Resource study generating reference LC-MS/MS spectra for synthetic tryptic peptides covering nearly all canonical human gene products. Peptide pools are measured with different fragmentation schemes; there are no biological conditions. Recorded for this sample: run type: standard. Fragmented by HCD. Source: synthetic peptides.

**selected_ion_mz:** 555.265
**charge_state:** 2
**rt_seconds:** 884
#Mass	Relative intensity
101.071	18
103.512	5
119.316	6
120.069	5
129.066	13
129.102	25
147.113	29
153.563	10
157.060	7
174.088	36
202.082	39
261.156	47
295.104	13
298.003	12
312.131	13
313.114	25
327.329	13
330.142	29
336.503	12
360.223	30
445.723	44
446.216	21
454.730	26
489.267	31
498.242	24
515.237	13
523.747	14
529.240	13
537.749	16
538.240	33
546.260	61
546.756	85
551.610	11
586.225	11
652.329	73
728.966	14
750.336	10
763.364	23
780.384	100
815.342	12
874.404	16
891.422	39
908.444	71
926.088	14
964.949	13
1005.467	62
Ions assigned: 101.071 (Imm-Q); 129.102 (y1-18); 147.113 (y1); 174.088 (a2); 202.082 (b2); 261.156 (y2); 312.131 (b3-18); 313.114 (b3-17); 330.142 (b3); 360.223 (y3); 445.723 (y7-18^2); 446.216 (y7-17^2); 454.730 (y7^2); 489.267 (y4); 498.242 (y8^2); 546.260 (precursor-18^2); 546.756 (precursor-17^2); 652.329 (y5); 763.364 (y6-17); 780.384 (y6); 891.422 (y7-17); 908.444 (y7)
Candidates, best first:
1. NSQQYEVNK | 0.99
PTMs: none; Elemental formula: C46H72N14O18; Order taken from the database: none